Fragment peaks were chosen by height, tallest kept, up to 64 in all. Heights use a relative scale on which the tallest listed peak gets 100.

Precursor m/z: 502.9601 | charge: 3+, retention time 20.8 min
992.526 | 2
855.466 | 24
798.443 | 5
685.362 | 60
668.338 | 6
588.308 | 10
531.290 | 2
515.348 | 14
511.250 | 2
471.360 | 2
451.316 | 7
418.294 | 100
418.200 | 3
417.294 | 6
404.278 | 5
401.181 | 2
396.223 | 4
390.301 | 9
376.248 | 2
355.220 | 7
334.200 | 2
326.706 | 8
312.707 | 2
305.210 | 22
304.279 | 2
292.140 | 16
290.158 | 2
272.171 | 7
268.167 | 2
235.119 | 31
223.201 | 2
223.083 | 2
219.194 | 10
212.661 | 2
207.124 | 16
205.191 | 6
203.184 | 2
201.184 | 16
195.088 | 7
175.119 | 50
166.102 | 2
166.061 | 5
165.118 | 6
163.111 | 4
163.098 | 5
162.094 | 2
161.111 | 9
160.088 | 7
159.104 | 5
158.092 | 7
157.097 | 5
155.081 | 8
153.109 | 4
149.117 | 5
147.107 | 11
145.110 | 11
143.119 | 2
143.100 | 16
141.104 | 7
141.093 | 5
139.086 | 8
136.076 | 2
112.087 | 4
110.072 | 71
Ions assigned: imm. H = 110.07; imm. R-NH3 = 112.09; int(PG) = 155.08; y1-NH3 = 158.09; y1 = 175.12; int(HG) = 195.09; int(PH-CO) = 207.12; int(PH) = 235.12; int(GLP) = 268.17; int(PHG) = 292.14; whole tag = 305.21; b3²⁺ = 326.71; b4²⁺ = 355.22; a1 = 390.30; int(PGIQ) = 396.22; y3-NH3 = 401.18; y3 = 418.20; b1 = 418.29; int(PGIQD) = 511.25; b2 = 515.35; y4 = 531.29; y5 = 588.31; y6-NH3 = 668.34; y6 = 685.36; y7 = 798.44; y8 = 855.47; y9 = 992.53
Assignment: (+304.21)-IPHGLPGIQDR
Confidence in the match: almost certain
Elemental formula: C60[13C]7H111N20[15N]O18
Calculated monoisotopic mass: 1505.8621 Da
Mass error: -2.4 ppm
Matched intensity: 71%
Neutral mass: 1505.858 Da
Order not fixed by the main ion series: Q9-D10

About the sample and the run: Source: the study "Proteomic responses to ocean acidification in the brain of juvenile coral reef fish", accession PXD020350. Organism(s): Acanthochromis polyacanthus. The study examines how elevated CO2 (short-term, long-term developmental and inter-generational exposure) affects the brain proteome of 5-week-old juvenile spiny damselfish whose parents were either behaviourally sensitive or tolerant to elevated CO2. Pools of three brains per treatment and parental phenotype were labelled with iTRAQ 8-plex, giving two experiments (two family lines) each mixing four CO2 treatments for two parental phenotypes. Recorded for this sample: material: whole brain; time: juvenile, 5 weeks old; extract: protein, tryptic peptides, SCX fractionated; mixed channels: control and elevated CO2 (short-term, long-term, inter-generational) for sensitive and tolerant parental phenotypes. The proteins were cleaved with trypsin. Data were collected on Q Exactive HF.